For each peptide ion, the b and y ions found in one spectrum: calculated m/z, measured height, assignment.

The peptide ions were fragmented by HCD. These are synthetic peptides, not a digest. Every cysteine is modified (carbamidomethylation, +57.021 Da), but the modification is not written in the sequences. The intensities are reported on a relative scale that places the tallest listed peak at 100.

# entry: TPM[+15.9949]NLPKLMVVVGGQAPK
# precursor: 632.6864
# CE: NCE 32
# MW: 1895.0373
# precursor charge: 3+
147.11 Th / 17 y1
199.11 Th / 16 b2
244.17 Th / 66 y2
315.20 Th / 13 y3
328.69 Th / 5 y7^2+
378.22 Th / 2 y8^2+
443.26 Th / 4 y4
460.19 Th / 6 b4
500.28 Th / 14 y5
521.77 Th / 10 b9^2+
557.30 Th / 100 y6
571.31 Th / 12 b10^2+
573.27 Th / 22 b5
613.87 Th / 1 y12^2+
620.84 Th / 8 b11^2+
656.37 Th / 100 y7
662.39 Th / 6 y13^2+
698.89 Th / 2 b13^2+
755.44 Th / 53 y8
775.96 Th / 4 y15^2+
791.43 Th / 2 b15^2+
798.42 Th / 3 b7
849.48 Th / 20 y16^2+
854.51 Th / 27 y9
875.47 Th / 2 b17^2+
898.00 Th / 4 y17^2+
911.50 Th / 4 b8
985.55 Th / 9 y10
1042.54 Th / 7 b9
1098.63 Th / 3 y11
1141.61 Th / 6 b10
1240.68 Th / 4 b11
1323.78 Th / 2 y13

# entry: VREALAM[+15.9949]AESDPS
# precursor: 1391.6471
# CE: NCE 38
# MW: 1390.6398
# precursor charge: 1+
203.10 Th / 73 y2
256.18 Th / 100 b2
385.22 Th / 67 b3
456.26 Th / 46 b4
569.34 Th / 65 b5
640.38 Th / 66 b6

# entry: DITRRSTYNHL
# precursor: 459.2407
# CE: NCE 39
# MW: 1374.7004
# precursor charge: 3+
132.10 Th / 24 y1
229.12 Th / 9 b2
269.16 Th / 16 y2
321.69 Th / 7 b5^2+
365.20 Th / 4 b6^2+
383.20 Th / 4 y3
415.73 Th / 9 b7^2+
497.26 Th / 27 b8^2+
546.27 Th / 7 y4
554.28 Th / 100 b9^2+
622.81 Th / 3 b10^2+
993.51 Th / 3 b8
1107.55 Th / 4 b9

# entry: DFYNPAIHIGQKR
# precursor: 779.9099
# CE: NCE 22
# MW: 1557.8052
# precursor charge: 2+
175.12 Th / 37 y1
263.10 Th / 14 b2
303.21 Th / 6 y2
426.17 Th / 17 b3
488.29 Th / 27 y4
510.31 Th / 47 y9^2+
540.21 Th / 22 b4
567.33 Th / 40 y10^2+
601.38 Th / 21 y5
648.86 Th / 30 y11^2+
708.30 Th / 10 b6
722.40 Th / 100 y12^2+
738.44 Th / 63 y6
821.38 Th / 15 b7
851.52 Th / 21 y7
958.44 Th / 12 b8
1019.61 Th / 78 y9
1071.53 Th / 23 b9
1384.70 Th / 21 b12

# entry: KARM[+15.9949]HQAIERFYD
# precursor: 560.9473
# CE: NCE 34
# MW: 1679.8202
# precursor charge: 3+
134.04 Th / 42 y1
200.14 Th / 10 b2
297.11 Th / 14 y2
320.67 Th / 41 b5^2+
356.24 Th / 6 b3
384.70 Th / 55 b6^2+
420.22 Th / 40 b7^2+
421.71 Th / 6 y6^2+
476.76 Th / 9 b8^2+
503.28 Th / 4 b4
521.25 Th / 6 y8^2+
541.28 Th / 6 b9^2+
589.78 Th / 10 y9^2+
600.28 Th / 23 y4
619.33 Th / 6 b10^2+
640.33 Th / 29 b5
692.87 Th / 6 b11^2+
729.32 Th / 61 y5
741.35 Th / 8 y11^2+
776.87 Th / 26 y12^2+
842.40 Th / 78 y6
913.44 Th / 100 y7
1041.50 Th / 17 y8

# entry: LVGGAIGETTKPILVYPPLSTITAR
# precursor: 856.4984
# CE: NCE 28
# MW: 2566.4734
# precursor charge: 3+
175.12 Th / 6 y1
213.16 Th / 12 b2
398.24 Th / 10 b5
429.76 Th / 9 y8^2+
478.28 Th / 87 y9^2+
511.32 Th / 9 b6
619.36 Th / 6 b13^2+
675.90 Th / 7 b14^2+
725.44 Th / 6 b15^2+
858.50 Th / 34 y8
955.56 Th / 100 y9
1029.09 Th / 19 y19^2+
1085.63 Th / 19 y20^2+
1118.62 Th / 20 y10
1178.17 Th / 25 y23^2+
1217.69 Th / 8 y11
1237.72 Th / 12 b13
1449.87 Th / 7 b15
1540.91 Th / 10 y14
1612.93 Th / 10 b16

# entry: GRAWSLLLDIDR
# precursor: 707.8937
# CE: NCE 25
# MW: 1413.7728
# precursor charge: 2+
175.12 Th / 70 y1
214.13 Th / 12 b2
285.17 Th / 5 b3
290.15 Th / 3 y2
403.23 Th / 100 y3
506.78 Th / 2 b9^2+
518.26 Th / 6 y4
631.34 Th / 5 y5
671.36 Th / 4 b6
679.38 Th / 3 y11^2+
744.43 Th / 8 y6
784.45 Th / 5 b7
857.51 Th / 4 y7
897.53 Th / 6 b8
944.54 Th / 8 y8
1012.56 Th / 79 b9
1125.64 Th / 2 b10
1130.62 Th / 3 y9
1201.66 Th / 17 y10
1240.67 Th / 50 b11

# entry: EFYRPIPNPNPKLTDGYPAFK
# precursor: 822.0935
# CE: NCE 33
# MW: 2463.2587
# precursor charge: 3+
147.11 Th / 41 y1
294.18 Th / 39 y2
462.27 Th / 62 y4
596.28 Th / 14 b4
618.83 Th / 14 y11^2+
682.36 Th / 20 y6
806.42 Th / 53 b6
898.43 Th / 24 y8
1011.51 Th / 21 y9
1017.52 Th / 100 b8
1228.61 Th / 55 b10
1236.66 Th / 25 y11

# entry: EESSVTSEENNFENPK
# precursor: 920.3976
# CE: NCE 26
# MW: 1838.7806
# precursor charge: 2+
147.11 Th / 1 y1
244.17 Th / 38 y2
259.09 Th / 13 b2
346.12 Th / 9 b3
358.21 Th / 21 y3
433.16 Th / 8 b4
487.25 Th / 10 y4
532.22 Th / 11 b5
633.27 Th / 9 b6
634.32 Th / 9 y5
654.79 Th / 5 y11^2+
704.32 Th / 2 y12^2+
720.30 Th / 2 b7
747.84 Th / 1 y13^2+
748.36 Th / 9 y6
791.35 Th / 5 y14^2+
849.35 Th / 1 b8
862.41 Th / 19 y7
978.39 Th / 3 b9
991.45 Th / 32 y8
1120.49 Th / 27 y9
1207.52 Th / 62 y10
1308.57 Th / 100 y11
1407.64 Th / 9 y12
1494.67 Th / 5 y13
1581.70 Th / 5 y14
1596.63 Th / 1 b14

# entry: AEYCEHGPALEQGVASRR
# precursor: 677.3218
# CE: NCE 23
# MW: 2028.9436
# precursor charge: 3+
175.12 Th / 8 y1
201.09 Th / 21 b2
364.15 Th / 11 b3
387.22 Th / 21 y7^2+
451.74 Th / 2 y8^2+
489.29 Th / 2 y4
524.18 Th / 5 b4
564.74 Th / 3 b10^2+
592.33 Th / 24 y11^2+
620.84 Th / 100 y12^2+
653.22 Th / 8 b5
689.37 Th / 88 y13^2+
753.89 Th / 44 y14^2+
790.28 Th / 21 b6
833.91 Th / 41 y15^2+
847.30 Th / 4 b7
915.44 Th / 49 y16^2+
928.42 Th / 9 b17^2+
1128.48 Th / 2 b10
1257.52 Th / 5 b11

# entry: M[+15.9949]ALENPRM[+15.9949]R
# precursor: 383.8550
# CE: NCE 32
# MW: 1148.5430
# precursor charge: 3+
175.12 Th / 52 y1
219.08 Th / 18 b2
288.16 Th / 32 y4^2+
345.18 Th / 50 y5^2+
409.70 Th / 100 y6^2+
466.24 Th / 71 y7^2+
501.76 Th / 31 y8^2+

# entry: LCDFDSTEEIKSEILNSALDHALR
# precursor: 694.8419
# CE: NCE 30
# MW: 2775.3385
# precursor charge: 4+
175.12 Th / 17 y1
248.65 Th / 11 y4^2+
274.12 Th / 69 b2
288.20 Th / 12 y2
306.17 Th / 5 y5^2+
359.24 Th / 11 y3
362.71 Th / 11 y6^2+
389.15 Th / 27 b3
398.23 Th / 11 y7^2+
441.74 Th / 16 y8^2+
496.30 Th / 41 y4
498.76 Th / 21 y9^2+
555.31 Th / 26 y10^2+
560.65 Th / 5 y15^3+
611.33 Th / 37 y5
611.85 Th / 8 y11^2+
646.68 Th / 5 y17^3+
680.36 Th / 19 y18^3+
709.37 Th / 30 y19^3+
719.89 Th / 21 y13^2+
724.41 Th / 49 y6
747.72 Th / 28 y20^3+
777.84 Th / 10 b13^2+
783.93 Th / 25 y14^2+
795.45 Th / 34 y7
796.74 Th / 41 y21^3+
835.08 Th / 100 y22^3+
840.48 Th / 20 y15^2+
882.48 Th / 45 y8
888.43 Th / 41 y23^3+
905.00 Th / 15 y16^2+
969.52 Th / 18 y17^2+
996.52 Th / 44 y9
1020.04 Th / 14 y18^2+
1063.56 Th / 21 y19^2+
1109.61 Th / 16 y10
1121.07 Th / 18 y20^2+
1194.61 Th / 7 y21^2+